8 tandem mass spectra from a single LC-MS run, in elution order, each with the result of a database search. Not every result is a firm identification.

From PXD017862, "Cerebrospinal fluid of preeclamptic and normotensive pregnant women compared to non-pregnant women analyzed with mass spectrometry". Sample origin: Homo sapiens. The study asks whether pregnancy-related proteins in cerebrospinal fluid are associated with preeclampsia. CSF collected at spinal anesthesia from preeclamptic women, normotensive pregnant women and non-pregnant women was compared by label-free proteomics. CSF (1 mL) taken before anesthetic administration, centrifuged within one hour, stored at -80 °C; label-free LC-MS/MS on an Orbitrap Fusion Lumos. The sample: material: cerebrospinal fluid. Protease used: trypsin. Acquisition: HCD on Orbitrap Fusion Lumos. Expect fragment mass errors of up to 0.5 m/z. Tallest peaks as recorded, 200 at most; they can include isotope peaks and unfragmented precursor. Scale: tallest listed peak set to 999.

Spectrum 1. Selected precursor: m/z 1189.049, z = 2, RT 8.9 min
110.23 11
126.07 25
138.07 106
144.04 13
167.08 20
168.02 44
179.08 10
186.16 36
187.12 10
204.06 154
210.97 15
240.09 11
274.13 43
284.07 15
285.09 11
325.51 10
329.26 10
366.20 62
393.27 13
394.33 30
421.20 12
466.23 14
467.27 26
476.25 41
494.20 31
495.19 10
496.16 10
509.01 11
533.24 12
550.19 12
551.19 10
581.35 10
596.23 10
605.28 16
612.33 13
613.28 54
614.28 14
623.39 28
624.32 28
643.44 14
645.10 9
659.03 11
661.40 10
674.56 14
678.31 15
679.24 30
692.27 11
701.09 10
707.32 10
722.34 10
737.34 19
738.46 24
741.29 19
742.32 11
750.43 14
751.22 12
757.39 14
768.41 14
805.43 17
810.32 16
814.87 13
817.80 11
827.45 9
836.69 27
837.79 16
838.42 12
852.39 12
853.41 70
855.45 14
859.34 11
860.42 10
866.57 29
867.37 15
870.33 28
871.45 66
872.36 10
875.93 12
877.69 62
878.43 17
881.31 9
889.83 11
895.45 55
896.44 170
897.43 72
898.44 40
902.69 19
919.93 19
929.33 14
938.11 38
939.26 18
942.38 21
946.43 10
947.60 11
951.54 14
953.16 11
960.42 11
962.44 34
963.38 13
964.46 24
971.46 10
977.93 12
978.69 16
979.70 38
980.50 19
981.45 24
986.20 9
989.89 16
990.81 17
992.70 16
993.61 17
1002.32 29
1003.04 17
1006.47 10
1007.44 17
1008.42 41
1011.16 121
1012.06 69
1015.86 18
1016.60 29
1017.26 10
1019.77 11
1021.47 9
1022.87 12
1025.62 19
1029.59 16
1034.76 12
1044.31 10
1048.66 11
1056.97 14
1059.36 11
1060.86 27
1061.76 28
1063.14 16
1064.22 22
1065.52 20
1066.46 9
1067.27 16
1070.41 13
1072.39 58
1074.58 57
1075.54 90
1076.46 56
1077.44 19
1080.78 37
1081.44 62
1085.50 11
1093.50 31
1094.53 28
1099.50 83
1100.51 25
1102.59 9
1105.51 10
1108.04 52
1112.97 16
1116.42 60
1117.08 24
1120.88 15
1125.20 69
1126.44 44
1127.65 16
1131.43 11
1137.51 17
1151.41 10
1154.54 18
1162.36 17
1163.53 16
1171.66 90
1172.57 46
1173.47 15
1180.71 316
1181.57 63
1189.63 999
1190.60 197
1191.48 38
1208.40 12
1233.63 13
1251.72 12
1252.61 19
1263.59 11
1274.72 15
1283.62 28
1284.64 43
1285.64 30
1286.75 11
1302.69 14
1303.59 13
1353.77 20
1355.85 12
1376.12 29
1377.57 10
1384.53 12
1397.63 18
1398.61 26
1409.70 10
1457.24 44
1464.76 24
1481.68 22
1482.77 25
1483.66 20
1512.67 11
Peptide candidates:
* EKVHENENIGTTEPGEHQ[+0.9840]EAK	strong, 95%
Molecular formula: C98H153N29O40 | Cleavages seen: 10 of 20 | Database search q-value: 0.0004 | Organism: Homo sapiens
Assigned peaks: 240.09 is b2-H2O; 466.23 is a4; 494.20 is b4; 495.19 is b4 M+1; 613.28 is y5; 614.28 is y5 M+1; 623.39 is b5; 737.34 is b6; 838.42 is a7; 866.57 is b7; 896.44 is y8; 897.43 is y8 M+1; 962.44 is b8-H2O; 1008.42 is y9-NH3; 1011.16 is y18 2+; 1065.52 is a9; 1075.54 is b9-H2O; 1093.50 is b9; 1233.63 is b11-H2O; 1251.72 is b11; 1284.64 is y12; 1285.64 is y12 M+1; 1397.63 is y13; 1481.68 is b13; 1482.77 is b13 M+1

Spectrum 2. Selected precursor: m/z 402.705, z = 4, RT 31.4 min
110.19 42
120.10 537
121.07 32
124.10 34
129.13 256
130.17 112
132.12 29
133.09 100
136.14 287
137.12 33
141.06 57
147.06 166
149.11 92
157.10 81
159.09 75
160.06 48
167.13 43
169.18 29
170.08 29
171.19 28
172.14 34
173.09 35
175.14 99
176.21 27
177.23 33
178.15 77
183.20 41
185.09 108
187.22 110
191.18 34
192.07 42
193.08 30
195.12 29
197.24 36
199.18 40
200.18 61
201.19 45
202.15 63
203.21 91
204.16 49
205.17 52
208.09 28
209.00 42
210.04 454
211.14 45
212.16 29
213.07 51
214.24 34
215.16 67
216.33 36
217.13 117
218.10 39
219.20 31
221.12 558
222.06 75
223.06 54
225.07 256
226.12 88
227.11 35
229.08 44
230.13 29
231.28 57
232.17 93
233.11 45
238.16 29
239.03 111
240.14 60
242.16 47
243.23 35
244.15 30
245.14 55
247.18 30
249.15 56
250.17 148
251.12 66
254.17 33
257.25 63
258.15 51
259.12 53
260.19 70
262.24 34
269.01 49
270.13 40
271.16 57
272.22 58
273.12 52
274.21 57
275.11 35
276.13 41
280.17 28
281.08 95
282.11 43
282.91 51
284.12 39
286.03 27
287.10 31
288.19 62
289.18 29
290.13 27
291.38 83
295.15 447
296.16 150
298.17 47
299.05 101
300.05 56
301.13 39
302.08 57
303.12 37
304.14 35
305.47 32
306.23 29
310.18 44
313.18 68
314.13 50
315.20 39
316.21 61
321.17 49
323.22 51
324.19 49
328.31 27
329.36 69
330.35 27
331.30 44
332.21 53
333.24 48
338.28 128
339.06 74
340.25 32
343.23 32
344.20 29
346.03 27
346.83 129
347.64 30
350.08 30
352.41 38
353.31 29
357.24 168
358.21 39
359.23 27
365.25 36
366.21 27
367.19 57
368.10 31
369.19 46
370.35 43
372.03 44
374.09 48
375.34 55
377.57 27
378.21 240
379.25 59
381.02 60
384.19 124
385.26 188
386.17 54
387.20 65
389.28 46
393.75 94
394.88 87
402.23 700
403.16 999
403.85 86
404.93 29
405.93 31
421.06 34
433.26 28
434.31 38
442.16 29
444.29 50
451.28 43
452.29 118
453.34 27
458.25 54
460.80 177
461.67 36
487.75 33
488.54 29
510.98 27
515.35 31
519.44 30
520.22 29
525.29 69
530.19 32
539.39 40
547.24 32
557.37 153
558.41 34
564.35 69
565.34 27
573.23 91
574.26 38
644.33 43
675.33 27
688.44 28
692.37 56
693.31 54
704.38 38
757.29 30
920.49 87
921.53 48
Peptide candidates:
* KGHQLQLDYFGACK	very strong, 99%
Molecular formula: C72H110N20O20S | Cleavages seen: 10 of 13 | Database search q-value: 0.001 | Organism: Homo sapiens
Assigned peaks: 120.10 is Imm-F; 129.13 is y1-H2O; 136.14 is Imm-Y; 147.06 is y1; 250.17 is y2; 295.15 is a3; 321.17 is y3; 323.22 is b3; 378.21 is y4; 379.25 is y4 M+1; 451.28 is b4; 460.80 is b8 2+; 525.29 is y5; 564.35 is b5; 565.34 is b5 M+1; 692.37 is b6; 920.49 is b8; 921.53 is b8 M+1

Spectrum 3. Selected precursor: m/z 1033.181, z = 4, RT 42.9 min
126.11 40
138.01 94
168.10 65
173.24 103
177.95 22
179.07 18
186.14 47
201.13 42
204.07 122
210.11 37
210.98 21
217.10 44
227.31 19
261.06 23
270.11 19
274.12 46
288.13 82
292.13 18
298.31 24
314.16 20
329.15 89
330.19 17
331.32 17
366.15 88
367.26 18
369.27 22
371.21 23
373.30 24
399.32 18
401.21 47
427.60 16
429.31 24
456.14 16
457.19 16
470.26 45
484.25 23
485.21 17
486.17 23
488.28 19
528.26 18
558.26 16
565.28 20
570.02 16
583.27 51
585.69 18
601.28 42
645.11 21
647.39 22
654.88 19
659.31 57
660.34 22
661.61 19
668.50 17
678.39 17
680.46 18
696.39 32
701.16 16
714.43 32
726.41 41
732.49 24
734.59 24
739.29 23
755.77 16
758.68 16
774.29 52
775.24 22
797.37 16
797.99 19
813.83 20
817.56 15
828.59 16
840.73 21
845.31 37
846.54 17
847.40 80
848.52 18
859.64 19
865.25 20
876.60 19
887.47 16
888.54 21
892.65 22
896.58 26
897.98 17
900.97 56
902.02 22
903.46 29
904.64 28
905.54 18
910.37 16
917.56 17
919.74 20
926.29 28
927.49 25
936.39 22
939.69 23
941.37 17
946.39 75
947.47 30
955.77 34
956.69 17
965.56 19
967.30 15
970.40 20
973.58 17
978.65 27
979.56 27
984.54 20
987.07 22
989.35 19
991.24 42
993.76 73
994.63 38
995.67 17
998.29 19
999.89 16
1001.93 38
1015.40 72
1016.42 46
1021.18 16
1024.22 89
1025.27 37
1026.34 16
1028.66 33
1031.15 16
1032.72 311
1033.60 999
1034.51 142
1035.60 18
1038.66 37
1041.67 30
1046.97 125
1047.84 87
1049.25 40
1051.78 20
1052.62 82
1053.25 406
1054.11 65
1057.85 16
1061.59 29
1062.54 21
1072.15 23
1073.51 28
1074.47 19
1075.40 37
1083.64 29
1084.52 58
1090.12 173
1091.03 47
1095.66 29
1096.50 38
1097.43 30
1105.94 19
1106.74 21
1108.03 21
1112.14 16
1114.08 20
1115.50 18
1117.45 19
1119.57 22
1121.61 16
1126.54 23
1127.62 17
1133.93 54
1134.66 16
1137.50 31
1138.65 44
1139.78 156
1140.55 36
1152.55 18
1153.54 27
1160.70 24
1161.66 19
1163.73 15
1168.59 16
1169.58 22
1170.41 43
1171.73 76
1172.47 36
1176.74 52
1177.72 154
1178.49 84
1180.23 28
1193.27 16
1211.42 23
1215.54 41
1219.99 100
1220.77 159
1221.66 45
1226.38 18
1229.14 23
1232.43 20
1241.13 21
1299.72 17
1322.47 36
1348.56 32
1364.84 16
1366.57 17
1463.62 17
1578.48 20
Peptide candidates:
* TVSEALLMEPTDDGNTTPRNHGVDDDGDDDGDDGGTDGPR at M+1	very weak, 35%
* TVSEALLMEPTDDGN[+0.9840]TTPRNHGVDDDGDDDGDDGGTDGPR	very weak, 15%
* TVSEALLMEPTDDGNTTPR[+0.9840]NHGVDDDGDDDGDDGGTDGPR	very weak, 15%
* TVSEALLMEPTDDGNTTPRN[+0.9840]HGVDDDGDDDGDDGGTDGPR	very weak, 15%
Organism: Homo sapiens
Assigned peaks (best match): 173.24 is a2; 201.13 is b2; 288.13 is b3; 329.15 is y3; 470.26 is b5-H2O; 488.28 is b5; 583.27 is b6-H2O; 601.28 is b6; 659.31 is y7; 660.34 is y7 M+1; 714.43 is b7; 774.29 is y8; 775.24 is y8 M+1; 845.31 is b8; 847.40 is y17 2+; 946.39 is y10; 947.47 is y10 M+1; 993.76 is y20 2+; 1028.66 is precursor-H2O 4+; 1052.62 is y31 3+; 1172.47 is b11; 1177.72 is y23 2+; 1348.56 is y14; 1463.62 is y15; 1578.48 is y16

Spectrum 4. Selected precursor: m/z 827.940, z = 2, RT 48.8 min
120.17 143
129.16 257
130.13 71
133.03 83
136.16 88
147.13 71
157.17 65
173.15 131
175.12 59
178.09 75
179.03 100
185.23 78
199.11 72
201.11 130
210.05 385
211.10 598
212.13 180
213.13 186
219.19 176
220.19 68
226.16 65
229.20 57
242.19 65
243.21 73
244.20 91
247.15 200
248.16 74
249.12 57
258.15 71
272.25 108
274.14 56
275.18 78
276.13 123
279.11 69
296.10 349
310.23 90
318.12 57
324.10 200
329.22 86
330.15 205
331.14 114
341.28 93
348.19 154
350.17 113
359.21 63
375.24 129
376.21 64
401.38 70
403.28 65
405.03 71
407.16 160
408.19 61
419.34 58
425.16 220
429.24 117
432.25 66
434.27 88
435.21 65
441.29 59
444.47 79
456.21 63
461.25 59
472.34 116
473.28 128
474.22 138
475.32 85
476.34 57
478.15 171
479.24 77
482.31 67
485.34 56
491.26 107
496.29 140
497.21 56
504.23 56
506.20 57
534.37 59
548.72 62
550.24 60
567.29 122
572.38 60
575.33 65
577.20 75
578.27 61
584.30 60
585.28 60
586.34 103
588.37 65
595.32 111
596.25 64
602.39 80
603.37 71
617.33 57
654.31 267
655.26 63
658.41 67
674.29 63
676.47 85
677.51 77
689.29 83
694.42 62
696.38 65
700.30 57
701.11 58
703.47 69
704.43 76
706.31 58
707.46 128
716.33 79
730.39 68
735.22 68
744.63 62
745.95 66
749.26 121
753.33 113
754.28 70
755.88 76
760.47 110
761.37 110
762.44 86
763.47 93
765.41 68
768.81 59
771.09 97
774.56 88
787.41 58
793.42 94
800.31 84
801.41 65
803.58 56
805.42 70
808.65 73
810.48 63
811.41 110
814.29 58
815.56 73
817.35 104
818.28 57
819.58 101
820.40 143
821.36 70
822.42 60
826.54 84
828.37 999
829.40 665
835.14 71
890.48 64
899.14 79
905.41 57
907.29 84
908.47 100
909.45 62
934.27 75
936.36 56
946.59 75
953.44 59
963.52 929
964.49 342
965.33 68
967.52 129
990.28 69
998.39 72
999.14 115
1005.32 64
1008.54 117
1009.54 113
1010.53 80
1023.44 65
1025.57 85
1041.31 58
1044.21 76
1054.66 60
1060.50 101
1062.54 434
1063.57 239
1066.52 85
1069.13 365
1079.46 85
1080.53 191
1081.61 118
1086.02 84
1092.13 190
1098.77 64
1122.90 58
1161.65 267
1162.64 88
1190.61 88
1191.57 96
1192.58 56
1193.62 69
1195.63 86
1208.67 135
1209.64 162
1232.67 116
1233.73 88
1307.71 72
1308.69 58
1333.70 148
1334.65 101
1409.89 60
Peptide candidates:
* FVTVQATFGTQ[+0.9840]VVEK	strong, 85%
Molecular formula: C76H119N17O24 | Cleavages seen: 10 of 14 | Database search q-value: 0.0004 | Organism: Homo sapiens
Assigned peaks: 129.16 is y1-H2O; 147.13 is y1; 219.19 is a2; 229.20 is b2-H2O; 247.15 is b2; 258.15 is y2-H2O; 276.13 is y2; 330.15 is b3-H2O; 348.19 is b3; 375.24 is y3; 419.34 is a4; 429.24 is b4-H2O; 474.22 is y4; 575.33 is b5; 586.34 is y5-NH3; 704.43 is y6; 730.39 is b7-NH3; 890.48 is y8-H2O; 908.47 is y8; 909.45 is y8 M+1; 1080.53 is y10; 1081.61 is y10 M+1; 1208.67 is y11; 1307.71 is y12; 1308.69 is y12 M+1

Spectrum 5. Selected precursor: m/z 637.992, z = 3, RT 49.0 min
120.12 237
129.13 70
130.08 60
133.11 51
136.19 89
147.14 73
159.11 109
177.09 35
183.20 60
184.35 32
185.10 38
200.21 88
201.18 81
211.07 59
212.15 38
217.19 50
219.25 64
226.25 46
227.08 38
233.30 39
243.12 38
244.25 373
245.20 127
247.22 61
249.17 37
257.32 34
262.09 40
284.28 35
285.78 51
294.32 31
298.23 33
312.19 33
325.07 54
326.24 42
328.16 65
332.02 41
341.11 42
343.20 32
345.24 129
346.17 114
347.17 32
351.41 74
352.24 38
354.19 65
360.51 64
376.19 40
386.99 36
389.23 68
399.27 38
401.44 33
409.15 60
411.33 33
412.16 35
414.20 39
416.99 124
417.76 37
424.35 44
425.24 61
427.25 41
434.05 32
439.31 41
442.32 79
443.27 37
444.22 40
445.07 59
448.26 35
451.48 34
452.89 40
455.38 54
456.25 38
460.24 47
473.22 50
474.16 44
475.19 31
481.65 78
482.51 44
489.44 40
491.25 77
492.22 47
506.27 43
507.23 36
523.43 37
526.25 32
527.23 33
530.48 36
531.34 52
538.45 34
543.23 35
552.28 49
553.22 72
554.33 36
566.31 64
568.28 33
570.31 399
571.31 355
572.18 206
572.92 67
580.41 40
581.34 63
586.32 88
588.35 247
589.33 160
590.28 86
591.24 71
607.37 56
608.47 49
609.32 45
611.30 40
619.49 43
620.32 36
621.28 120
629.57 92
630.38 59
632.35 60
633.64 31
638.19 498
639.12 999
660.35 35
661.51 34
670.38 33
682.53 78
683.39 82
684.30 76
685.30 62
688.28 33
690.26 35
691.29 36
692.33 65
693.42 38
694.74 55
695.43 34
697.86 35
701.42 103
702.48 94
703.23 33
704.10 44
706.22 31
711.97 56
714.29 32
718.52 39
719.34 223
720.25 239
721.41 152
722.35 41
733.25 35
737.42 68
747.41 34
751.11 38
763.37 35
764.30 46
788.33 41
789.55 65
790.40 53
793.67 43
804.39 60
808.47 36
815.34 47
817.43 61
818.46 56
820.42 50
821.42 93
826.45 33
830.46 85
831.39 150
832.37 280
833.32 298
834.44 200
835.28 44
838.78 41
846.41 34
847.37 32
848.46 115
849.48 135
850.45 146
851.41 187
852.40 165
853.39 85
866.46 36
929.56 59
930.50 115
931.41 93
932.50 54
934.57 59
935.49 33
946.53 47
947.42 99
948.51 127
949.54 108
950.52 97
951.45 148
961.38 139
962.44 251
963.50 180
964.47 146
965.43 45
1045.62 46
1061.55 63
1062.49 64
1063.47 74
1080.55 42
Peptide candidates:
* SDPAVHKVDLETMMPLK at M+1	strong, 90%
Molecular formula: C83H139N21O26S2 | Cleavages seen: 5 of 16 | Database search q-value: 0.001 | Organism: Homo sapiens
Assigned peaks: 147.14 is y1; 570.31 is y15 3+; 720.25 is y6; 849.48 is y7; 962.44 is y8; 963.50 is y8 M+1; 1062.49 is b10

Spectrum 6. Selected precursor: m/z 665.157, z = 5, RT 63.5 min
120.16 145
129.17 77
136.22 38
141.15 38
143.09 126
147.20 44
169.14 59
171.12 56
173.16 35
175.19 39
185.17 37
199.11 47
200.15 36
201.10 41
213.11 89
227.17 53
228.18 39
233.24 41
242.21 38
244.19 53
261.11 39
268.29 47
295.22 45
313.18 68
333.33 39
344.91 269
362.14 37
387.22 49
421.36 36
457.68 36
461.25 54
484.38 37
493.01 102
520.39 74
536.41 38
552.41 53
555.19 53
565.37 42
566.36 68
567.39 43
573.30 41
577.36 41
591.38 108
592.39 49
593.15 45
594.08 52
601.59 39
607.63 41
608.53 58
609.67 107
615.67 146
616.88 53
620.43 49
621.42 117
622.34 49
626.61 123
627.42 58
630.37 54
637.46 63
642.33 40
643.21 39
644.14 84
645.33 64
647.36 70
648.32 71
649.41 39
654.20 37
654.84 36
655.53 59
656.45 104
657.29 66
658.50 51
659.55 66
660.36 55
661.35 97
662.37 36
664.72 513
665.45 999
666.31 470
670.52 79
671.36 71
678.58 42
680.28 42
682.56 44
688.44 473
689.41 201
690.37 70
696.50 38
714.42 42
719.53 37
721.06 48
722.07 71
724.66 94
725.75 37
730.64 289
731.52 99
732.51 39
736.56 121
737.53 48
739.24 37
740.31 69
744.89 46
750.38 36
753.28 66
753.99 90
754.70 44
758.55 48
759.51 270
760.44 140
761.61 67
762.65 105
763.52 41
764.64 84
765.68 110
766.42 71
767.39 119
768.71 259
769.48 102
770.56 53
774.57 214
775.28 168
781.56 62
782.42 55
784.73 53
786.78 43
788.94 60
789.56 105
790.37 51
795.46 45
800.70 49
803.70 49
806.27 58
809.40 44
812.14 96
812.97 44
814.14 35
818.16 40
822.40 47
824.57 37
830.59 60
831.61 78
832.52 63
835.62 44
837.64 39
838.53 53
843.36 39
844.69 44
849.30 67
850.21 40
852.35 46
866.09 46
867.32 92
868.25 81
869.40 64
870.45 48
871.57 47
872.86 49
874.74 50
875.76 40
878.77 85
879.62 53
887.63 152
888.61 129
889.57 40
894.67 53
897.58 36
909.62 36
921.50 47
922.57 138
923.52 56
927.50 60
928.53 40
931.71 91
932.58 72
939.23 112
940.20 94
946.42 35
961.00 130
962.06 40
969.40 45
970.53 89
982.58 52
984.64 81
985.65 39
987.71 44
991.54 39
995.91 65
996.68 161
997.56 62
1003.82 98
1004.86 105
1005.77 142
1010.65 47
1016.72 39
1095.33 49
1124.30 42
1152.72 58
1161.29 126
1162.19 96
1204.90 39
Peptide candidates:
* EC[+57.0215]SKLPLRITYYHLSFPTNIQAPAVVFR at M+1	moderate, 70%
* EC[+57.0215]SKLPLRITYYHLSFPTNIQ[+0.9840]APAVVFR	very weak, 10%
* EC[+57.0215]SKLPLRITYYHLSFPTN[+0.9840]IQAPAVVFR	very weak, 5%
Organism: Homo sapiens
Assigned peaks (best match): 120.16 is Imm-F; 136.22 is Imm-Y; 175.19 is y1; 344.91 is y6 2+; 421.36 is y3; 520.39 is y4; 591.38 is y5; 592.39 is y5 M+1; 654.20 is y17 3+; 688.44 is y6; 689.41 is y6 M+1; 730.64 is y13 2+; 759.51 is y7; 760.44 is y7 M+1; 830.59 is y15 2+; 887.63 is y8; 931.71 is b15 2+; 984.64 is b8; 985.65 is b8 M+1; 1161.29 is b19 2+

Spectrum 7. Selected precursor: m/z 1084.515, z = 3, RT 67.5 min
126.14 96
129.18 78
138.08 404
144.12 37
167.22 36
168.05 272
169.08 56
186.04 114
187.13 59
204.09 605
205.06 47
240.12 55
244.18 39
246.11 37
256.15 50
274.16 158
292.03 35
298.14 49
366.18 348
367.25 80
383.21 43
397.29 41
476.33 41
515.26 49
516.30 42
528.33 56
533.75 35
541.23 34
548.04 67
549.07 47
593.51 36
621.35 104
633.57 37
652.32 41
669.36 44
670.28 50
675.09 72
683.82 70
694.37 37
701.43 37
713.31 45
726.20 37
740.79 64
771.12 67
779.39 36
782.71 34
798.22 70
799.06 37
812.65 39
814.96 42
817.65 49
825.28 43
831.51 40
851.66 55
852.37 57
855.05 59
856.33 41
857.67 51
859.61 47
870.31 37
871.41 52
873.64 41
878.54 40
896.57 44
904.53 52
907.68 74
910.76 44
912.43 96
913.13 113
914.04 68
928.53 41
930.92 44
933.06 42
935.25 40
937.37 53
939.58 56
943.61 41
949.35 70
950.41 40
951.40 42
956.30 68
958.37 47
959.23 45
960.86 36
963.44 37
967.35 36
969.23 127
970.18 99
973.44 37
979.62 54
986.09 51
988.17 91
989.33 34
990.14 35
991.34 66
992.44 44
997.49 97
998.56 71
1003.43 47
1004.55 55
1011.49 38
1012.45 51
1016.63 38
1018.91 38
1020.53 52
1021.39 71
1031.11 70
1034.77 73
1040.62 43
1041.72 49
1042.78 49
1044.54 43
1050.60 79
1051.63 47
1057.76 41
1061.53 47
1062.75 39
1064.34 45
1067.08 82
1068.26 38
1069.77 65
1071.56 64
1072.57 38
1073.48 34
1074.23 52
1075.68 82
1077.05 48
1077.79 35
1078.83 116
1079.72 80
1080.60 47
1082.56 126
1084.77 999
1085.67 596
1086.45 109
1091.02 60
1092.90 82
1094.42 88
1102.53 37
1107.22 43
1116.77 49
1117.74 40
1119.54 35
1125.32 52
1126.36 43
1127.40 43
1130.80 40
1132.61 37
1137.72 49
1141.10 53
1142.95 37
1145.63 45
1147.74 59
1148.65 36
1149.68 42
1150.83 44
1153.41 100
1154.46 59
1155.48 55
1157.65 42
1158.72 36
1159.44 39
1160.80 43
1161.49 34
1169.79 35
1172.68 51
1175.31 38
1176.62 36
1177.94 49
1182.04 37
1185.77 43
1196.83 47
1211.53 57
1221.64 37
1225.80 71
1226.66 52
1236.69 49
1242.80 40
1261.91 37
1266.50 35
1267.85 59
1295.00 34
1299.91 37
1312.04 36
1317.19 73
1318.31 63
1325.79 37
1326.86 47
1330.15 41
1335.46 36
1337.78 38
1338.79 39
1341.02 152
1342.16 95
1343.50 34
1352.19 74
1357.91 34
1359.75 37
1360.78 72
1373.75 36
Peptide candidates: unidentified

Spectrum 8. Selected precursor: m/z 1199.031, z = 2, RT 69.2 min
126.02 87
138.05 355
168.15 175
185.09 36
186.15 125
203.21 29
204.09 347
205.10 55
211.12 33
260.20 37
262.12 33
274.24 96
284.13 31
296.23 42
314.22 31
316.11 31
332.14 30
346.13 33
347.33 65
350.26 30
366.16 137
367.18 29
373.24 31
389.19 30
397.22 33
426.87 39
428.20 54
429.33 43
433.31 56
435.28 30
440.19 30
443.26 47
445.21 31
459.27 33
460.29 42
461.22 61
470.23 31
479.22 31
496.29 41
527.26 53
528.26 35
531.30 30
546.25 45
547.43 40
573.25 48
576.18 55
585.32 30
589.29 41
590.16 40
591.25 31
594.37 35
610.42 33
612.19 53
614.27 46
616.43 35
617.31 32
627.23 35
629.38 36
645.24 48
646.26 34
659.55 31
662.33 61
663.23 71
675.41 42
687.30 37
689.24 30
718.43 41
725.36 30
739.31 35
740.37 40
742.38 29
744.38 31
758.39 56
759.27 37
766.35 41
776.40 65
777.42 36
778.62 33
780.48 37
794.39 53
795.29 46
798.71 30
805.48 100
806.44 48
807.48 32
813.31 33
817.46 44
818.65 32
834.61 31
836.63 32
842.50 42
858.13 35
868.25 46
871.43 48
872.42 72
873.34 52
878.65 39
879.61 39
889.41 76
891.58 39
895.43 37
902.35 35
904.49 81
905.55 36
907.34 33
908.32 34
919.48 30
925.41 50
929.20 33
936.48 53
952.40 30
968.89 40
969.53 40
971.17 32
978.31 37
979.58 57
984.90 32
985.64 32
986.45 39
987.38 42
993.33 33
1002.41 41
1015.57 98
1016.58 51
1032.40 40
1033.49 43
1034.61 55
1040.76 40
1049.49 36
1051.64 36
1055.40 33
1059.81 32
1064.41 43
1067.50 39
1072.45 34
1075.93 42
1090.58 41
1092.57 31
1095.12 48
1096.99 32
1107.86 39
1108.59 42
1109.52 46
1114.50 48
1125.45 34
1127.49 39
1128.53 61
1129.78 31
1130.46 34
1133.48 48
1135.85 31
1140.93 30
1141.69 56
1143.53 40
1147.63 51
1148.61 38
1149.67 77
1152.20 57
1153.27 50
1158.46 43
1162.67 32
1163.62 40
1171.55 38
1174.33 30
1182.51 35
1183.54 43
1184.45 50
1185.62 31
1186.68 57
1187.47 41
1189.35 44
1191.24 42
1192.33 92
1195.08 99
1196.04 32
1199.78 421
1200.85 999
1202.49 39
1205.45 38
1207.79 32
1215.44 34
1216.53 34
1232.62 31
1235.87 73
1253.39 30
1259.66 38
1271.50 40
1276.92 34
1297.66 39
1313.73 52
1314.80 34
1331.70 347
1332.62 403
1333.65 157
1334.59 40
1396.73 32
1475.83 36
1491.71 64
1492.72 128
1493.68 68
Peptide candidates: unknown